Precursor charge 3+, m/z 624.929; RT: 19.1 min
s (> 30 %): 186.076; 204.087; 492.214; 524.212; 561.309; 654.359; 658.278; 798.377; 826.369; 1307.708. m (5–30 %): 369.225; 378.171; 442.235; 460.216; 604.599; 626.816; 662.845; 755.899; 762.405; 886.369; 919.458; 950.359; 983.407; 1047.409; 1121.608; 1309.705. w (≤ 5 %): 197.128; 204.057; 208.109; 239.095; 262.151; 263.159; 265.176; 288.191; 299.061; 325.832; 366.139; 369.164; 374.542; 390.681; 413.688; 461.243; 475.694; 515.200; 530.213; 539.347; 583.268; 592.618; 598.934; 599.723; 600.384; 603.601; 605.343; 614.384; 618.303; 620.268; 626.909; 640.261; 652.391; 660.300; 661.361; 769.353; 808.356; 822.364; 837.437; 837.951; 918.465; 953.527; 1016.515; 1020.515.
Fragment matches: 262.151 -> y(2); 950.359 -> y(7); 475.694 -> y(7)^2; 1047.409 -> y(8); 524.212 -> y(8)^2; 530.213 -> b(4); 658.278 -> b(6); 378.171 -> b(7)^2; 826.369 -> b(8); 413.688 -> b(8)^2; 886.369 -> y(7)-64; 492.214 -> y(8)-64^2; 515.200 -> y(8)-18^2; 640.261 -> b(6)-18; 369.164 -> b(7)-18^2; 808.356 -> b(8)-18; 798.377 -> a(8); 603.601 -> precursor-64^3
Proposed peptides:
1. ERDEAGPAPPC[Carbamidomethyl]M[Oxidation]M[Oxidation]HSR [0.90]
Mods: carbamidomethylation on C11, oxidation on M12 and oxidation on M13
Formula: C73H117N25O27S3
Monoisotopic mass: 1871.7713 Da
Intensity explained: 46%
Backbone bonds with an ion: 6 of 15
From protein: Tubulointerstitial nephritis antigen-like (TINAGL1, Q9GZM7)
Protein positions: 299-314
Protein's organism: Homo sapiens
Order not shown by the fragments: E1-E4, A5-G6, P10-H14, S15-R16

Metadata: Sample organism: Homo sapiens. Sample details: health: colorectal cancer. Cleavage enzyme: trypsin. Note that the data were acquired on Q Exactive with HCD fragmentation.